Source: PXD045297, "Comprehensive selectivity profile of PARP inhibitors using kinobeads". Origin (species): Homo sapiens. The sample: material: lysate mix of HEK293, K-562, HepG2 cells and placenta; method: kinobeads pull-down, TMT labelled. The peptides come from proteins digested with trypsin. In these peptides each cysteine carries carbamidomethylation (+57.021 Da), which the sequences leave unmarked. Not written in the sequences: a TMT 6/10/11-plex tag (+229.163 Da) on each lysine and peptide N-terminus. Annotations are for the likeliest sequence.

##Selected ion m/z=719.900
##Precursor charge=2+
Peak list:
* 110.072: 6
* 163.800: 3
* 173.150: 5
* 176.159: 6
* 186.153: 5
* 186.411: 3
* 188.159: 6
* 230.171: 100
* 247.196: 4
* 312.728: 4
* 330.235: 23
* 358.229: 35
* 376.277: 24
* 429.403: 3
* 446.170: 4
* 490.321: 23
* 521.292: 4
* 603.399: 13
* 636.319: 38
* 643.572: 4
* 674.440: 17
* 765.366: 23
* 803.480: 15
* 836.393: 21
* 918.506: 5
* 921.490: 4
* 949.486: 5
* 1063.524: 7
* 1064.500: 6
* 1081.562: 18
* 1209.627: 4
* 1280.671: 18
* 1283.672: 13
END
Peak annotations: y1+ +K at 376.277; y2+ +N at 490.321; y3+ +L at 603.399; y4+ +A at 674.440; y5+ +E at 803.480; y6+ +D at 918.506; y7+ +Y at 1081.562; b1+ +Q at 358.229; b2+ +Y at 521.292; b3+ +D at 636.319; b4+ +E at 765.366; b5+ +A at 836.393; b6+ +L at 949.486; b7+ +N at 1063.524; a1+ at 330.235; a6+ at 921.490; whole tag at 230.171
Best hit: QYDEALNK [0.99]
Modifications: only the fixed ones
Elemental formula: C58[13C]8H105N13[15N]2O20
Share of listed intensity explained: 80%
Cleavages seen: 7 of 7
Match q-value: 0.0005
Protein: DNA-dependent protein kinase catalytic subunit (PRKDC, P78527)
Position in protein: 2971-2978
Taxon: Homo sapiens
Neutral mass: 1437.785 Da